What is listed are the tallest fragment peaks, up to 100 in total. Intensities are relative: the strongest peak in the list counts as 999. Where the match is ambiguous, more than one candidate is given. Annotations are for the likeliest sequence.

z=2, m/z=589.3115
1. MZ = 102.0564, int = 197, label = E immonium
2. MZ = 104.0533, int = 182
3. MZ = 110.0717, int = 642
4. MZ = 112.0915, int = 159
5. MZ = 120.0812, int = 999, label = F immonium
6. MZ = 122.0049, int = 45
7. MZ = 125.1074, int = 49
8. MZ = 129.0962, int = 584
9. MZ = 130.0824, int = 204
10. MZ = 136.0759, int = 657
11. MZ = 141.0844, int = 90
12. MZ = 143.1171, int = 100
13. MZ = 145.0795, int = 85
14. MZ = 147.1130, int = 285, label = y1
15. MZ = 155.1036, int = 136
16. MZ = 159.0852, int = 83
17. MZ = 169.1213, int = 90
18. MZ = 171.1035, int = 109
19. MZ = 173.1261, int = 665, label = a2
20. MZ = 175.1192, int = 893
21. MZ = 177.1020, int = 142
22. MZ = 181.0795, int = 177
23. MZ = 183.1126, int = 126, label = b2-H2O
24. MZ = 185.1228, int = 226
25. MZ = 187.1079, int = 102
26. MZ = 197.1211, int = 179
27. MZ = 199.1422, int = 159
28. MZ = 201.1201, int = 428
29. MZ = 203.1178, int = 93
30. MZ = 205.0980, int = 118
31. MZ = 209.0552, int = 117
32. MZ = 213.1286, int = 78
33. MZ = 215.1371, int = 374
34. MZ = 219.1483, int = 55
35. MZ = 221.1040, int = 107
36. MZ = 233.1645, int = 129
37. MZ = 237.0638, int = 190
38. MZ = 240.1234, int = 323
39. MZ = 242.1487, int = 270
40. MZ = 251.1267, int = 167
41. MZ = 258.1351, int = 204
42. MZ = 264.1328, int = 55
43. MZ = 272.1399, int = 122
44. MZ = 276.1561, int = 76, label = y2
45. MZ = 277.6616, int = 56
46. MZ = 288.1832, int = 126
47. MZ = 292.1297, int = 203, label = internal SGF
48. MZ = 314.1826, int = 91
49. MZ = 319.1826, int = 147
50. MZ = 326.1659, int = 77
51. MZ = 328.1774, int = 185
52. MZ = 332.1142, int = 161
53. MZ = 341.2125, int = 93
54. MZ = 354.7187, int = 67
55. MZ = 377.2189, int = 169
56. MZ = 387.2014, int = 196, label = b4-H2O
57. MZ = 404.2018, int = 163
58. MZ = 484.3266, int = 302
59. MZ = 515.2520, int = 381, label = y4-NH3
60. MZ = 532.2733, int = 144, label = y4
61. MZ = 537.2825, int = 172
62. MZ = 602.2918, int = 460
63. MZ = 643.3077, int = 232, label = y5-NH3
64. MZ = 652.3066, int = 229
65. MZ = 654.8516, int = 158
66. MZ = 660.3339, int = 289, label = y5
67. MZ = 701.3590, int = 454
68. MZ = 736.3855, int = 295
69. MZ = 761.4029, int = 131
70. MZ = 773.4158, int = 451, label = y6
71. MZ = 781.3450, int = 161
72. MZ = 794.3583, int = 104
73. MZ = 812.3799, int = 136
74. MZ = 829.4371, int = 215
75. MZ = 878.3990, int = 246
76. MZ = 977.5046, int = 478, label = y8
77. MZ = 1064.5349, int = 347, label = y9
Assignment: LSGFLQQQEK
Probability correct: 0.99
Modifications: none | Elemental formula: C52H84N14O17 | Theoretical neutral mass: 1176.6139 Da | Error: -4.6 ppm | Intensity explained: 29% | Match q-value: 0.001

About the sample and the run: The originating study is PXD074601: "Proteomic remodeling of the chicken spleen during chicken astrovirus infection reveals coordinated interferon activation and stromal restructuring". This sample is of Gallus gallus origin. Sample details: strain: specific-pathogen-free White Leghorn; material: spleen; time: 4 days post-infection. Peptides were generated by digestion with trypsin. Instrument used: Q Exactive.